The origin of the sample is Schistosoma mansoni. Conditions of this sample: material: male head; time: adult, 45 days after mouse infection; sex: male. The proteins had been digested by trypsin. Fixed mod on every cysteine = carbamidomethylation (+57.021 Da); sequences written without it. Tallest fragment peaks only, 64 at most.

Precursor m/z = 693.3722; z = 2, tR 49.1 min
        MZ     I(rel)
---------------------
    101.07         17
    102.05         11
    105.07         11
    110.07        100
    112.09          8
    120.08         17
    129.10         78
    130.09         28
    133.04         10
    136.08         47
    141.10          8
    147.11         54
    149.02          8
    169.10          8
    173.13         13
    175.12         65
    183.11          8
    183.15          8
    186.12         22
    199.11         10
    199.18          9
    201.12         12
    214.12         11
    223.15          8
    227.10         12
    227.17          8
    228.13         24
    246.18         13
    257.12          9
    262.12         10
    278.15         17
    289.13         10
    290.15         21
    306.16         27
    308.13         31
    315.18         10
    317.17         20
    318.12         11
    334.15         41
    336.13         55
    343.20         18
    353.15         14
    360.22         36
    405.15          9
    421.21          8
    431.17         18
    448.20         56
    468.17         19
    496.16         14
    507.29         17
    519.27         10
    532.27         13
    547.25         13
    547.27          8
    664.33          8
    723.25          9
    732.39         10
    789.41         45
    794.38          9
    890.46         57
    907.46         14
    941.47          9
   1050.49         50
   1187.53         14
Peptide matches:
1. REIELDGVNNVK, probability 90%
Theoretical neutral mass: 1384.7310 Da | Mass error: -0.9 ppm | Explained intensity: 18% | Cleavages seen: 3 of 11 | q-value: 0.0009 | Organism: Schistosoma mansoni | Residues whose order the peaks leave open: R1-N9
Identified fragments:
mz,ion
102.05,imm(E)
112.09,imm(R-NH3)
129.10,y1-H2O
130.09,y1-NH3
147.11,y1
246.18,y2
343.20,y3-NH3
360.22,y3